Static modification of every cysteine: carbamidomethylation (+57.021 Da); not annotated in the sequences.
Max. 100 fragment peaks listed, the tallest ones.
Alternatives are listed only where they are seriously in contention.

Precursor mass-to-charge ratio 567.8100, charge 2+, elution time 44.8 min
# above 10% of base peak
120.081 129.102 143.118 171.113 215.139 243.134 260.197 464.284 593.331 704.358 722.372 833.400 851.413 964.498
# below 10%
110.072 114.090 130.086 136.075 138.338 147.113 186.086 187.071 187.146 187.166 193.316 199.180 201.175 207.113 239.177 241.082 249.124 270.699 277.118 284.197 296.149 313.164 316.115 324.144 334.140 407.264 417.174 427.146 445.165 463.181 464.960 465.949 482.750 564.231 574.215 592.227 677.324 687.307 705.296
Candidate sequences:
#1 GIIEEEGFLK: 0.90
Formula: C52H83N11O17
Theoretical neutral mass: 1133.5968 Da
Error: +7.6 ppm
Matched intensity: 87%
Protein: Mitochondrial uncoupling protein 4 (SLC25A27, O95847)
Protein positions: 77-86
Protein's organism: Homo sapiens
Observed mass: 1133.605 Da
Residues the ladder does not order: G1-I2
Explained peaks: 147.113 [y1] | 260.197 [y2] | 407.264 [y3] | 464.284 [y4] | 593.331 [y5] | 722.372 [y6] | 851.413 [y7] | 964.498 [y8] | 482.750 [y8^2+] | 171.113 [b2] | 284.197 [b3] | 129.102 [y1-H2O] | 130.086 [y1-NH3] | 704.358 [y6-H2O] | 833.400 [y7-H2O] | 143.118 [a2] | 187.071 [internal EG] | 215.139 [internal IE-CO] | 243.134 [internal IE] | 316.115 [internal EEG] | 334.140 [internal EGF] | 463.181 [internal EEGF] | 120.081 [imm(F)]

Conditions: The sample analysed here came from Homo sapiens. Frag. method: HCD.